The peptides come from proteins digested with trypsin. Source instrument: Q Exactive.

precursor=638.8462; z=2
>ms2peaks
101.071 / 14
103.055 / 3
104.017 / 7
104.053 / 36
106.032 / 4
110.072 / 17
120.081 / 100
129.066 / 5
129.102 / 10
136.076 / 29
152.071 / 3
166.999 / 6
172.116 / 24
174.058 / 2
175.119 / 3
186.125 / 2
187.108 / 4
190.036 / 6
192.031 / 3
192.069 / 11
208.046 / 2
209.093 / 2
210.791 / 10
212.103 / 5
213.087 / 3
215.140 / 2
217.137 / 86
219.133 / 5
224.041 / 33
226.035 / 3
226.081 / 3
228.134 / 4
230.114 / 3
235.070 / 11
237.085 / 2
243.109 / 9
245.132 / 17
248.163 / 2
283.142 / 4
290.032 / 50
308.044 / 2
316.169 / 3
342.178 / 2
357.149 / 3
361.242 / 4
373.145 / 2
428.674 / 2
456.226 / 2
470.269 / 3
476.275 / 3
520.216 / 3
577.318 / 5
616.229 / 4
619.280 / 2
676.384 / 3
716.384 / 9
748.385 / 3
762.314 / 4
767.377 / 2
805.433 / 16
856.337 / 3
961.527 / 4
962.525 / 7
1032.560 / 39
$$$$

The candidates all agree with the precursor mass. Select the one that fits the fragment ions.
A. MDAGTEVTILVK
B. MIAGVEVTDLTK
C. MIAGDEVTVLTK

The answer is MIAGVEVTDLTK, option B.

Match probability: 99%
Peaks accounted for: 248.16 is y2 | 361.24 is y3 | 476.28 is y4 | 577.32 is y5 | 676.38 is y6 | 805.43 is y7 | 961.53 is y9 | 1032.56 is y10 | 245.13 is b2 | 316.17 is b3 | 129.10 is y1-H2O | 217.14 is a2 | 228.13 is internal AGV | 104.05 is imm(M)